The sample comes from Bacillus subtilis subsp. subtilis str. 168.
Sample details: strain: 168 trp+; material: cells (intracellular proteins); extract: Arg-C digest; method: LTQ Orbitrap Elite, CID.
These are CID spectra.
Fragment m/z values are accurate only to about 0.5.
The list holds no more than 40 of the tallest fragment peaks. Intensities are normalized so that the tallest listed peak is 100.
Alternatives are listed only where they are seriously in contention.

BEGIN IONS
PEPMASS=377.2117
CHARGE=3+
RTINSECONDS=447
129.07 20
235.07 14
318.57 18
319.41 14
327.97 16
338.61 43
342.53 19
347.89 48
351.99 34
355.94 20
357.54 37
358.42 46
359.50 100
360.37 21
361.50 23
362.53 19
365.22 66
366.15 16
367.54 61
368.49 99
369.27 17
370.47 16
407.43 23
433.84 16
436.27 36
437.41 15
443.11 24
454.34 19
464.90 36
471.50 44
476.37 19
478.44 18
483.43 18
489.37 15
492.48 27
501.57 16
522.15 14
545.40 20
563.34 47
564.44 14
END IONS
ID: STKHISETVK
Chance of being right: 99%
PTMs: none
Chemical formula: C48H84N14O17
Calculated mass: 1128.6139 Da
Matched intensity: 27%
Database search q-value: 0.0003
Source protein: Methyl-accepting chemotaxis protein McpC (mcpC, P54576)
Location: 523-532
Species: Bacillus subtilis
Measured neutral mass: 1128.613 Da
Termini: one end was not made by the enzyme
Residues the ladder does not order: E7-T8
Ion assignments:
563.34,y5
471.50,y8^2+
338.61,y6^2+
436.27,b4-H2O
492.48,b9^2+
443.11,b8^2+
407.43,y7^2+
476.37,y4
454.34,b4
327.97,b6^2+
564.44,y5 iso1
522.15,y9^2+